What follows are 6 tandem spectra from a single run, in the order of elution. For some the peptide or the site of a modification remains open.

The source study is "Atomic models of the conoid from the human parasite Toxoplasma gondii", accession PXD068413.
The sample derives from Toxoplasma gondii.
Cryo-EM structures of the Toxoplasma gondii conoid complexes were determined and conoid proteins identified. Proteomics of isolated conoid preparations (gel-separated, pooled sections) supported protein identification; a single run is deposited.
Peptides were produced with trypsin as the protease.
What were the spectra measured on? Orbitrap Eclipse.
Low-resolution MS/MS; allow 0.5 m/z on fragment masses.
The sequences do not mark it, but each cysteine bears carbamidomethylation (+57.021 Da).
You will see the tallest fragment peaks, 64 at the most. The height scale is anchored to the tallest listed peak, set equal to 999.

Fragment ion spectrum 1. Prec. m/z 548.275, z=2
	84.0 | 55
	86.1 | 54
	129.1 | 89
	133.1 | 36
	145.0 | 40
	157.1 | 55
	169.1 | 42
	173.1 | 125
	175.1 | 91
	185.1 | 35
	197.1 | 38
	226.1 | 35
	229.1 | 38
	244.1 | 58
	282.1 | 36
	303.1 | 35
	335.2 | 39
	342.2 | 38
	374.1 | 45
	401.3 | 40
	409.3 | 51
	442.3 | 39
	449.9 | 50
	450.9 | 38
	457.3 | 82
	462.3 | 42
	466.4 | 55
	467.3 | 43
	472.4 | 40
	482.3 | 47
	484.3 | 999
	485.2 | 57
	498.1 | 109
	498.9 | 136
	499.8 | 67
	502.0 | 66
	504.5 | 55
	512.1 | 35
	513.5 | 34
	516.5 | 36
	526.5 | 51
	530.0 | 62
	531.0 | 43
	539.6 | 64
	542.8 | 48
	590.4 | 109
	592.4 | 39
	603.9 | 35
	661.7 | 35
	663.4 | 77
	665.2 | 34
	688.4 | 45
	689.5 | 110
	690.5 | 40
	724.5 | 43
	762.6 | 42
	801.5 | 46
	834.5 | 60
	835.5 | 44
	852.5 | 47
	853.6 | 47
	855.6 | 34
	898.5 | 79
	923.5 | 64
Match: TAAYVSEQAR, 98%
Modified residues: none | Calculated mass: 1094.5356 Da | Source protein: Uncharacterized protein (TGME49_258970, S8F418) | Order not shown by the fragments: S6-A9
Fragment ions: 173.1 (b2); 689.5 (y6); 590.4 (y5); 498.1 (y9^2+); 175.1 (y1); 923.5 (y8); 834.5 (y7-18); 244.1 (b3); 852.5 (y7); 462.3 (y8^2+); 690.5 (y6 13C); 226.1 (b3-18)

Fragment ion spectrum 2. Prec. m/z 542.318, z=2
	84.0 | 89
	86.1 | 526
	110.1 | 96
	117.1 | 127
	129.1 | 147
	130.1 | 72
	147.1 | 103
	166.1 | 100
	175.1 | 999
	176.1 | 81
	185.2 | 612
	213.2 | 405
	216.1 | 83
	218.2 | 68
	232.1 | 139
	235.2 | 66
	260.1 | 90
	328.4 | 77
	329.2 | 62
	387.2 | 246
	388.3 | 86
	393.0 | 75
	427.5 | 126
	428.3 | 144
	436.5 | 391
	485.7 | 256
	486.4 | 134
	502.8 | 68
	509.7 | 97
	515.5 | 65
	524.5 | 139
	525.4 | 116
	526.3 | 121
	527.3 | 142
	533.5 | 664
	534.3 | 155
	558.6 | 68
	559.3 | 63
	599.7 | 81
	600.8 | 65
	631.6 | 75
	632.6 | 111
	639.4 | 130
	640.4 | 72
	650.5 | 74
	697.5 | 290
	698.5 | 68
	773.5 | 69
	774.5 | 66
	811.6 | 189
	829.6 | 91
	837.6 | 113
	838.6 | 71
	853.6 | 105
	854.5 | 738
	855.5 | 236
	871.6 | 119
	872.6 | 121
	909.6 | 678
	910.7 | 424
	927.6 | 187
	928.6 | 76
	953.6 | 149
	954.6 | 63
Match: unassigned

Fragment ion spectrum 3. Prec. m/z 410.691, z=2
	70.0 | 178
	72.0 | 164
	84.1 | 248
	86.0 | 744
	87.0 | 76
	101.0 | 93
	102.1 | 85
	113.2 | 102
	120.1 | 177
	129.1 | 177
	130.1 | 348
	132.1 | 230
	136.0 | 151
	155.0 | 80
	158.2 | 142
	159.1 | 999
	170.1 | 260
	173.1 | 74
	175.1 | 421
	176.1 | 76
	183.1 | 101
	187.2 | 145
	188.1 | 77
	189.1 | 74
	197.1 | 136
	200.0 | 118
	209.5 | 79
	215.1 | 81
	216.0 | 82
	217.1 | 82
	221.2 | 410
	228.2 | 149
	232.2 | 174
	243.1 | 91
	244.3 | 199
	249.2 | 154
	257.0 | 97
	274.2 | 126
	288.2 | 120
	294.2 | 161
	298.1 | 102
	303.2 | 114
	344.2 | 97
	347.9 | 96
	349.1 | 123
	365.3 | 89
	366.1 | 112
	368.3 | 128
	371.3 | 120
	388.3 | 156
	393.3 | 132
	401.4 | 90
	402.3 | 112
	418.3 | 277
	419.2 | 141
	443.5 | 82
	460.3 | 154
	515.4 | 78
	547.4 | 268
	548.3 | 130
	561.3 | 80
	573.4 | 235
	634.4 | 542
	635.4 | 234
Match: no reliable match

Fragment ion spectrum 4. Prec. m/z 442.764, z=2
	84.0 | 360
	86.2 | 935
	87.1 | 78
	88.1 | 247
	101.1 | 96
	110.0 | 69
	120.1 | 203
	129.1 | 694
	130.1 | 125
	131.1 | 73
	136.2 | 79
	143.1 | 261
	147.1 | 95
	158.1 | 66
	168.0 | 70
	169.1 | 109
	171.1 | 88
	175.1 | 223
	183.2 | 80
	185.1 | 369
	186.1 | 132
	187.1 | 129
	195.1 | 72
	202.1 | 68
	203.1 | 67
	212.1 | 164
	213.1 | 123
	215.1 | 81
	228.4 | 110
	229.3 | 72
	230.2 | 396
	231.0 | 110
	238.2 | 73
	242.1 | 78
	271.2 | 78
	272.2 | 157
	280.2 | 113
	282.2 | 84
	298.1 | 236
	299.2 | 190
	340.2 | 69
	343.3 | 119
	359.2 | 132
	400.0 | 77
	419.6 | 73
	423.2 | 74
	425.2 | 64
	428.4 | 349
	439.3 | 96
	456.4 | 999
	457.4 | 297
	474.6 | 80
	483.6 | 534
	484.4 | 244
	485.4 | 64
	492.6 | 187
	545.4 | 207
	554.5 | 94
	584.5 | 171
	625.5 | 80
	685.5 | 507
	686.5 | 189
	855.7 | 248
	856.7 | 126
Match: no confident match

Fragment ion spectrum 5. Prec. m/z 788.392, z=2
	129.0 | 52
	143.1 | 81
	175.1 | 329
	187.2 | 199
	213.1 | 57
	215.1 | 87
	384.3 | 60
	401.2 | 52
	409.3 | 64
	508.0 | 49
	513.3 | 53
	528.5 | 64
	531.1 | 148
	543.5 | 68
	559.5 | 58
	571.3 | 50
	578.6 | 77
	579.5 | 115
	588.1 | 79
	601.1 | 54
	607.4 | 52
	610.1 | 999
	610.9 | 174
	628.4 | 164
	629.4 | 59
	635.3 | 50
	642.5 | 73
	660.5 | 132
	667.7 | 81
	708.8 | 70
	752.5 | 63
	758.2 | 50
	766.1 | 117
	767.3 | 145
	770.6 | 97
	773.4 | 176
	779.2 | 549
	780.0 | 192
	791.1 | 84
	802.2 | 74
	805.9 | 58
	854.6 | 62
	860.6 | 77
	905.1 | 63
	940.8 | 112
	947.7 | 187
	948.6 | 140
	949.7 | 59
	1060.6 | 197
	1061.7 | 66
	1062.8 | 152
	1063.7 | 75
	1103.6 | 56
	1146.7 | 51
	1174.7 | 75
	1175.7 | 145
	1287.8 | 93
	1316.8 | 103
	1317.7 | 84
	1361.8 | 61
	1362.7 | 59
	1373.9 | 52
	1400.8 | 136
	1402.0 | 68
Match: TIADDPNQNVVSFR, 80% or other, 20%
Fragment ions: 779.2 (parent-18^2+); 175.1 (y1); 187.2 (a2); 1060.6 (y9); 531.1 (y9^2+); 1175.7 (y10); 579.5 (y10-18^2+); 215.1 (b2); 1061.7 (y9 13C); 409.3 (y3); 1361.8 (y12); 1362.7 (y12 13C); 401.2 (b4); 607.4 (y5)

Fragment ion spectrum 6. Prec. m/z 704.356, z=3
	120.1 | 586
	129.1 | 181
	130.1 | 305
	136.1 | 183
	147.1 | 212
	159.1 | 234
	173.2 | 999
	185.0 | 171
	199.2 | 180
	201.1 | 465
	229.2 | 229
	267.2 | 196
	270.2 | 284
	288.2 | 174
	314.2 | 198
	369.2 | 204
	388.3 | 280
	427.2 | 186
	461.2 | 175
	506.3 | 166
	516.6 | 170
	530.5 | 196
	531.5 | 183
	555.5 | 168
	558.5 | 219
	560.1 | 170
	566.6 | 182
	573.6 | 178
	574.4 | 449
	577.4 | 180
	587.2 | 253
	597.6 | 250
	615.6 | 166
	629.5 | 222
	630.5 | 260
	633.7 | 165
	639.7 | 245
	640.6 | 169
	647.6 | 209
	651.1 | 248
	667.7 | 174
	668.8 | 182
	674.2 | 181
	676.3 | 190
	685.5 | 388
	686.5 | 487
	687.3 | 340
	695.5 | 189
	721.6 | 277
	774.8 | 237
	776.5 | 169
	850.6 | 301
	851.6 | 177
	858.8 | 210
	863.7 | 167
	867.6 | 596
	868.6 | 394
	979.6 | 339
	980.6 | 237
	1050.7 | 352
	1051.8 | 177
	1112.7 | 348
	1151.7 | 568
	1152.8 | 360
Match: SISVAGNM(ox)ALTAEEFWAAVK, 99%
Modified residues: oxidation on M8 | Calculated mass: 2110.0405 Da | Source protein: Uncharacterized protein (TGME49_284620, S8FB83) | Order not shown by the fragments: S1-I2, V4-N7, A9-L10, A17-V19
Fragment ions: 173.2 (a2); 120.1 (immonium F); 1151.7 (y10); 201.1 (b2); 574.4 (y5); 1152.8 (y10 13C); 1050.7 (y9); 979.6 (y8); 850.6 (y7); 270.2 (b3-18); 388.3 (y4); 721.6 (y6); 980.6 (y8 13C); 159.1 (immonium W); 629.5 (b7); 147.1 (y1); 369.2 (b4-18); 668.8 (y12^2+); 1051.8 (y9 13C); 851.6 (y7 13C); 288.2 (b3); 776.5 (b8)